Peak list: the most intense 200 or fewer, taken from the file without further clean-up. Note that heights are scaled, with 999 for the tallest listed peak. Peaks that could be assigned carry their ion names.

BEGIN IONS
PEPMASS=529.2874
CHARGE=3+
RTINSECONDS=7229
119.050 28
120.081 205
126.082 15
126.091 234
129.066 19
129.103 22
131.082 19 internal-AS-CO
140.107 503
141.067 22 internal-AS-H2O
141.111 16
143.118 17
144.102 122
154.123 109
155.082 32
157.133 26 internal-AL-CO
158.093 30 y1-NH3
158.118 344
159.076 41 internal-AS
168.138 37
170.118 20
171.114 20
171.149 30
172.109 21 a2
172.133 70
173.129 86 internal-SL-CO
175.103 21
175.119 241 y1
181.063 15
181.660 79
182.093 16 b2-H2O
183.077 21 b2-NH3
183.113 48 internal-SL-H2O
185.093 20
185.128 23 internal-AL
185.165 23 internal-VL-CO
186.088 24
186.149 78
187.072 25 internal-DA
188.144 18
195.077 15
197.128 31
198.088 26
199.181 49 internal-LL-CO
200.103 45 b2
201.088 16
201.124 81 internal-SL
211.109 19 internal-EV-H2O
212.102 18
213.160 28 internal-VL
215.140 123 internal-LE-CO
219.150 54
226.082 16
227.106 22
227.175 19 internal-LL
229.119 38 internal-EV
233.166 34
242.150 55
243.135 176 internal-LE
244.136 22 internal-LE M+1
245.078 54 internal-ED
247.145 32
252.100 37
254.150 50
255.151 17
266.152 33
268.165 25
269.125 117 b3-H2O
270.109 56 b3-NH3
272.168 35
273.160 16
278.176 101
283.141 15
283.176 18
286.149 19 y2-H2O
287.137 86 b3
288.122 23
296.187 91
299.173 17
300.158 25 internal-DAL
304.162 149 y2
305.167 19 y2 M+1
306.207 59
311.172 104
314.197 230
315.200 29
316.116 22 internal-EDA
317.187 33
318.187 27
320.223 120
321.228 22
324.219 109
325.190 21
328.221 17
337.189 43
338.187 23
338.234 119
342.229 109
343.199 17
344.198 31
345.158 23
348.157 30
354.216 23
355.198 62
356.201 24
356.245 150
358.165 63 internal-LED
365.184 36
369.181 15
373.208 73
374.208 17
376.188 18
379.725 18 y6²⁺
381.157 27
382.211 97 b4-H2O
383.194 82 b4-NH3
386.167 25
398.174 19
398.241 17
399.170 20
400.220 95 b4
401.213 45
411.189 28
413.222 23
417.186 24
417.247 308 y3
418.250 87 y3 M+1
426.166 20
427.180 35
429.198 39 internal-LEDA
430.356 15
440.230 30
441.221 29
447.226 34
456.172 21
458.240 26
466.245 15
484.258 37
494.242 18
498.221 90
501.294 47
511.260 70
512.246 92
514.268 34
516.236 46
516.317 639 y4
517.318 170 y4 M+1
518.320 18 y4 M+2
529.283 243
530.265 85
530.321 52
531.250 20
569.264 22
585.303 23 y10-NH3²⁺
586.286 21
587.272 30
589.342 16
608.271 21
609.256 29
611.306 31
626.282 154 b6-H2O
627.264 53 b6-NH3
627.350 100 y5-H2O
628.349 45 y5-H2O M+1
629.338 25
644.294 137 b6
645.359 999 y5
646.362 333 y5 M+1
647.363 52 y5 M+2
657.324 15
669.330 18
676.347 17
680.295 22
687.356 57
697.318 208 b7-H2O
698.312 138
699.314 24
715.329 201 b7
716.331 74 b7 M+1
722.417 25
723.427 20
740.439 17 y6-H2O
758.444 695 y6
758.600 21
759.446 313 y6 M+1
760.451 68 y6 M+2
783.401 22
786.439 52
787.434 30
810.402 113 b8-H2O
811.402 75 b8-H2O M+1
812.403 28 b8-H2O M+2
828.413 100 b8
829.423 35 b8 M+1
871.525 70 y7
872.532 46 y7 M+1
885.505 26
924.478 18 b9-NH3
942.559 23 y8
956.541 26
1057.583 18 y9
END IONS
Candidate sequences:
  QASLEDALLEVLER: 99%
Modifications: none | Calculated mass: 1584.8359 Da | Precursor error: +2.8 ppm | Share of listed intensity explained: 53% | Protein match: Uncharacterized protein Rv2229c (Rv2229c, P9WLH3) | Species: Mycobacterium tuberculosis | Observed mass: 1584.840 Da

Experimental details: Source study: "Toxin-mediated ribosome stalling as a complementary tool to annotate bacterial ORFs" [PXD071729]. Sample organism: Mycobacterium tuberculosis H37Rv. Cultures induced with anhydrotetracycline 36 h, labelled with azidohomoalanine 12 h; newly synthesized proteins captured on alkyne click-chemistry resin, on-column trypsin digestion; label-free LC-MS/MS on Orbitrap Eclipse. Digested with trypsin. Spectra were acquired on Orbitrap Eclipse.